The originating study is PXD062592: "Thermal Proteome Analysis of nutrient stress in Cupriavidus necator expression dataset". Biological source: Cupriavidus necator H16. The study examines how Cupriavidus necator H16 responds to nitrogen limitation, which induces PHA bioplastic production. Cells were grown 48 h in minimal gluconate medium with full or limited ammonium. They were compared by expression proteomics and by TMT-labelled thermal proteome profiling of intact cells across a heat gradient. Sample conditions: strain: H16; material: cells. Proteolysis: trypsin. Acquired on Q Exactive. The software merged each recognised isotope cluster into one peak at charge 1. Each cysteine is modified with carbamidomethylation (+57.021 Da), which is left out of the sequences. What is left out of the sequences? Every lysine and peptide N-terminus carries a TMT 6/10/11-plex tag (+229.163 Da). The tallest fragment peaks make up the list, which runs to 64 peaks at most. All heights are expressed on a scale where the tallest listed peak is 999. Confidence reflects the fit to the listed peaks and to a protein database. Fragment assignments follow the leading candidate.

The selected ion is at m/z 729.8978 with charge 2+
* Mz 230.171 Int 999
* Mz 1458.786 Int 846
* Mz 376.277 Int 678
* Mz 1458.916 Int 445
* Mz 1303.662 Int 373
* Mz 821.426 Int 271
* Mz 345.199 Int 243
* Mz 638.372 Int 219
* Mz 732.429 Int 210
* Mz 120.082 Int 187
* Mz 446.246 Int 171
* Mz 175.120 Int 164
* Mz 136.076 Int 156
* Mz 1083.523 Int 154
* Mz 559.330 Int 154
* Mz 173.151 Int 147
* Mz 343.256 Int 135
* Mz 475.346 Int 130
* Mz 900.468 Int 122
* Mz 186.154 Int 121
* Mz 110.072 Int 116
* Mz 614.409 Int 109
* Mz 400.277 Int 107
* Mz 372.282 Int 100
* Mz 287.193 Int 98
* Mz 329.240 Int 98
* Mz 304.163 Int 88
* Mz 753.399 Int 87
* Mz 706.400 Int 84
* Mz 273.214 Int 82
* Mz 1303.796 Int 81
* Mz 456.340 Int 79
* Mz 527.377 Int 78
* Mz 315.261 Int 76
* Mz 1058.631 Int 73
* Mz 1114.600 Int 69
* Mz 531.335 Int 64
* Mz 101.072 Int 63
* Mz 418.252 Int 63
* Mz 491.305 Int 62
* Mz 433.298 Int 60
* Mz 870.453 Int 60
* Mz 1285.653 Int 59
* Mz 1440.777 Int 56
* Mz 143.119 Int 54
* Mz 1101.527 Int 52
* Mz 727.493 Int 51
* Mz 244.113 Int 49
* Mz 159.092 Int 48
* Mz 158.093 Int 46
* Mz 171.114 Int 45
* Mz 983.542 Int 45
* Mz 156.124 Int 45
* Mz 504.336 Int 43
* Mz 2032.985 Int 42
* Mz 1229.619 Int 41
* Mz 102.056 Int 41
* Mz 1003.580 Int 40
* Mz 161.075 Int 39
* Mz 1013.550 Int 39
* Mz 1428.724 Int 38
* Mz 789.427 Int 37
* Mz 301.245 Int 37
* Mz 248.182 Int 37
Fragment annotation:
* 376.28 = y(1)
* 491.31 = y(2)
* 638.37 = y(3)
* 753.40 = y(4)
* 900.47 = y(5)
* 1013.55 = y(6)
* 1114.60 = y(7)
* 345.20 = b(1)
* 446.25 = b(2)
* 559.33 = b(3)
* 706.40 = b(4)
* 821.43 = b(5)
* 1083.52 = b(7)
* 418.25 = a(2)
* 531.34 = a(3)
* 1458.79 = precursor
* 120.08 = imm(F)
* 230.17 = tag ion
First choice: DTLFDFDK (99%)
Mods: only the fixed ones | Molecular formula: C62[13C]8H105N11[15N]2O20 | Monoisotopic mass: 1457.7808 Da | Matched intensity: 52% | From protein: OmpA family protein (H16_A0788, Q0KDI6) | Precursor neutral mass: 1457.781 Da